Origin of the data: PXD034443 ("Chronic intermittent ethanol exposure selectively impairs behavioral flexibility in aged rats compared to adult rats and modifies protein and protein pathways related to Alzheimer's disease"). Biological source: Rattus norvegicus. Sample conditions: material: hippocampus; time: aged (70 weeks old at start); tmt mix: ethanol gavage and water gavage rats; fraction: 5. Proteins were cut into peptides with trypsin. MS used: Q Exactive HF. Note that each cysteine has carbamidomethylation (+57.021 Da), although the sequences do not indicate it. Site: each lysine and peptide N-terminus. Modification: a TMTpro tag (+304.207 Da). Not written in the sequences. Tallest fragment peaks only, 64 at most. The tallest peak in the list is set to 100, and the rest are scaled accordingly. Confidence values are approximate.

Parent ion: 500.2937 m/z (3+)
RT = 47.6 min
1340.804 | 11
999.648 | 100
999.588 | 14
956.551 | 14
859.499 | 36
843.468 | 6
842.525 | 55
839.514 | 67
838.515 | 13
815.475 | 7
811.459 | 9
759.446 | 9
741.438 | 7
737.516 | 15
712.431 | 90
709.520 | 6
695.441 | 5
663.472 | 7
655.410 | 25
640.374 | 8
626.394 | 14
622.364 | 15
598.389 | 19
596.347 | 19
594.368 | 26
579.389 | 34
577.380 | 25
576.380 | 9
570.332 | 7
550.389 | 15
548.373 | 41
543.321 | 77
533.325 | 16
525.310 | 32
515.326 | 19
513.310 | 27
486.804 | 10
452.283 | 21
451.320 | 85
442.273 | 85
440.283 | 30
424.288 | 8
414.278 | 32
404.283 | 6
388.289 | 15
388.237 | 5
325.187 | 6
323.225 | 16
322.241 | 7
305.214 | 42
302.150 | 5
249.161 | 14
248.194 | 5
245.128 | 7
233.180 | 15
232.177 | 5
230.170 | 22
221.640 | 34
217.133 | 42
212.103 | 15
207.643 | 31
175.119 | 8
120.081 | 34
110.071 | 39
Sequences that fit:
* THPFNFK, probability 45%
* THFPNFK, probability 25%
These differ by one swap of neighbours.
Peak assignments for the leading candidate:
  451.320 y1
  598.389 y2
  712.431 y3
  859.499 y4
  956.551 y5
  543.321 b2
  640.374 b3
  525.310 b2-H2O
  622.364 b3-H2O
  515.326 a2
  110.071 immonium H
  120.081 immonium F
  305.214 whole tag